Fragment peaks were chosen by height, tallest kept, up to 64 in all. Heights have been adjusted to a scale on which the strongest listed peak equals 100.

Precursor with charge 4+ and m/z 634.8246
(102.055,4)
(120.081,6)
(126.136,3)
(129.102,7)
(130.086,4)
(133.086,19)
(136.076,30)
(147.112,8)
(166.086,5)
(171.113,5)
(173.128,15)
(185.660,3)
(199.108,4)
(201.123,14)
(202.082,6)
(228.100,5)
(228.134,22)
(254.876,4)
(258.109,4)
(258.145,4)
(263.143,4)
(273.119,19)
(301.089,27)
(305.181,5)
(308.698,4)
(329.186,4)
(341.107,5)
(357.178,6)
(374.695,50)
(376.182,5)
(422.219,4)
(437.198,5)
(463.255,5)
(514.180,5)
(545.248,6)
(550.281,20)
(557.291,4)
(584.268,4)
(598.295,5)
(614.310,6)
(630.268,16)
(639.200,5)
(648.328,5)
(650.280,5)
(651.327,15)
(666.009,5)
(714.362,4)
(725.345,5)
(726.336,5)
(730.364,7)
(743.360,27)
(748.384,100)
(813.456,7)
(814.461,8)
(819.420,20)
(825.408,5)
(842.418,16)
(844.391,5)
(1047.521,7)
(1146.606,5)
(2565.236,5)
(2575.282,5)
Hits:
1. VQETGDIVISNAYVDLAPTSGTSAK | 99%
PTMs: none | Calculated monoisotopic mass: 2535.2704 Da | Intensity explained: 69% | From protein: Peroxisomal multifunctional enzyme type 2 (HSD17B4, P51659) | Position in protein: 590-614 | Species: Homo sapiens | Order taken from the database: V1-Q2, T4-D6, I9-Y13, D15-L16, G21-T22, S23-A24
Peak labels:
147.11	y1 +K
305.18	y3 +SA
463.26	y5 +GT
550.28	y6 +S
651.33	y7 +T
748.38	y8 +P
374.70	y8^2+
819.42	y9 +A
1047.52	y11 +DL
1146.61	y12 +V
228.13	b2 +VQ
357.18	b3 +E
630.27	b6 +TGD
743.36	b7 +I
842.42	b8 +V
129.10	y1-H2O
130.09	y1-NH3
201.12	y2-NH3
730.36	y8-H2O
725.35	b7-H2O
726.34	b7-NH3
825.41	b8-NH3
329.19	a3
171.11	PT-CO internal
199.11	PT internal
202.08	SN internal
258.11	QE internal
273.12	SNA internal
102.06	E immonium
136.08	Y immonium

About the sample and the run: The sample was sourced from Homo sapiens. Experimental condition: method: Q Exactive, LC-MS/MS. Digestion was done with trypsin. Fragmentation = HCD.